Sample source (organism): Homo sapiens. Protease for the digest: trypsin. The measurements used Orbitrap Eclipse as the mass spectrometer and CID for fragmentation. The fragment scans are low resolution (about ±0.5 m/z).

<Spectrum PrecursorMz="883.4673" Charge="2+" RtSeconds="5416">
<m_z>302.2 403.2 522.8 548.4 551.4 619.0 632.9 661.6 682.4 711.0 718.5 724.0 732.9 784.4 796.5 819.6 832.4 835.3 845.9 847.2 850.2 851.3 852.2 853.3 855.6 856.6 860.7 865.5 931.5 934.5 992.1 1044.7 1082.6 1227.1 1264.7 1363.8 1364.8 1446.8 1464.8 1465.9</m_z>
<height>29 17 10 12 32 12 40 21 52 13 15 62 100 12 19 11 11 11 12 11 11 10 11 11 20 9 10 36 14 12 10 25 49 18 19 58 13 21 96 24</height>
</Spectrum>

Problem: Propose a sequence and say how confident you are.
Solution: [TMTpro]-HFAGDVLGYVTPW
Estimated confidence: firm
Alternative assignments: -

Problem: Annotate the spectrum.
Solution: {"y2+": 302.2, "y3+": 403.2, "b7++": 522.8, "b8++": 551.4, "b9++": 632.9, "b10++": 682.4, "b11++": 732.9, "b5+": 832.4, "y7+": 835.3, "b6+": 931.5, "y8+": 934.5, "b7+": 1044.7, "b9+": 1264.7, "b10+": 1363.8, "b10+ isotope": 1364.8, "b11-H2O+": 1446.8, "b11+": 1464.8, "b11+ isotope": 1465.9}